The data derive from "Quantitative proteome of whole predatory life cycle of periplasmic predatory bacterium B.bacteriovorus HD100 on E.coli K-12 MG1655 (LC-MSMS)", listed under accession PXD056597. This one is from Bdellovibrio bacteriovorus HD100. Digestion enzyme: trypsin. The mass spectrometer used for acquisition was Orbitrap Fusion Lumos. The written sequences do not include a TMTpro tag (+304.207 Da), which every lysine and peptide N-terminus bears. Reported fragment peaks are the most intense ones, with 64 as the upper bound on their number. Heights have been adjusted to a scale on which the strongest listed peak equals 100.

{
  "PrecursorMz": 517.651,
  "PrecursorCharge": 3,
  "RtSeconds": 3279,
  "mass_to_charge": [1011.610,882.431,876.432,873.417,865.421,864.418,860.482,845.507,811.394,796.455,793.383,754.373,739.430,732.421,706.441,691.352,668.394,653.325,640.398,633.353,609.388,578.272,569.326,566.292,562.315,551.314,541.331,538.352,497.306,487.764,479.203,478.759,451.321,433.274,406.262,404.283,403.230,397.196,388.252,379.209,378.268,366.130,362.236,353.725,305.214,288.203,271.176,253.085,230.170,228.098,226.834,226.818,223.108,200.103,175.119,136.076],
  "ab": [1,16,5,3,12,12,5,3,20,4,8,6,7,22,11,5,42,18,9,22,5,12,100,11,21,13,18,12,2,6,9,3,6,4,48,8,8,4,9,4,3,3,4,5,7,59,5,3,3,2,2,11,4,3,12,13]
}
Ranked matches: {"GEAAVLPASK": "confident"}
Monoisotopic mass: 1549.9325 Da | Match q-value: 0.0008 | Protein: ATP synthase subunit a (atpB, Q6MRR3) | Protein's organism: Bdellovibrio bacteriovorus
Explained peaks: intact tag at 305.21, y4++ at 353.73, b1 at 362.24, y1 at 451.32, y2 at 538.35, b3 at 562.32, y3 at 609.39, b4 at 633.35, y4 at 706.44, b5 at 732.42, b6 at 845.51
Apparently also in the isolation window: TYVAGTSYDLR [z=3] - y1 at 175.12, y2 at 288.20, y3 at 403.23, y4 at 566.29, b2 at 569.33, y5 at 653.33, b3 at 668.39, b4 at 739.43, y6 at 754.37, b5 at 796.46, y7 at 811.39, y8 at 882.43